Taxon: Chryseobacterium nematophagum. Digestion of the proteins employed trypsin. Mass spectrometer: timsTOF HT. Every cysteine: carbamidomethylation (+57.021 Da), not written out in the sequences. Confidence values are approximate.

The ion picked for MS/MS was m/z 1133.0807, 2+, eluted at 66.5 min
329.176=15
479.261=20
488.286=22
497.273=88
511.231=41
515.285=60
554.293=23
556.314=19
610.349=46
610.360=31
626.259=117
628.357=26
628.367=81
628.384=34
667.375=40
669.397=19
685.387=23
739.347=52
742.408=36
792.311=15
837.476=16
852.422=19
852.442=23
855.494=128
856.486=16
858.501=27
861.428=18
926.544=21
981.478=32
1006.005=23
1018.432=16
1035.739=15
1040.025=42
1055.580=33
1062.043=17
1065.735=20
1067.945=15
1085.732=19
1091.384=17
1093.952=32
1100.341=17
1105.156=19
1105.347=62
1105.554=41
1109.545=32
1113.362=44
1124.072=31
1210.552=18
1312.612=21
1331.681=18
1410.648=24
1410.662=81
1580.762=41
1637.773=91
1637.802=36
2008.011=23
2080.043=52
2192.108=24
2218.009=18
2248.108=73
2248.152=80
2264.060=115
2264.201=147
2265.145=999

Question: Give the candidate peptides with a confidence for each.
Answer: SVAGSLIGGIAETQELLDFCGK
Conf.: secure

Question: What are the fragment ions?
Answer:
497.273 → b6-18
511.231 → y4
515.285 → b6
610.360 → b7-18
626.259 → y5
628.367 → b7
667.375 → b8-18
685.387 → b8
739.347 → y6
742.408 → b9
837.476 → b10-18
852.422 → y7
855.494 → b10
926.544 → b11
981.478 → y8
1040.025 → y20^2
1055.580 → b12
1109.545 → y9
1124.072 → prec-18^2
1410.662 → y12
1580.762 → y14
1637.773 → y15
2008.011 → y19
2265.145 → prec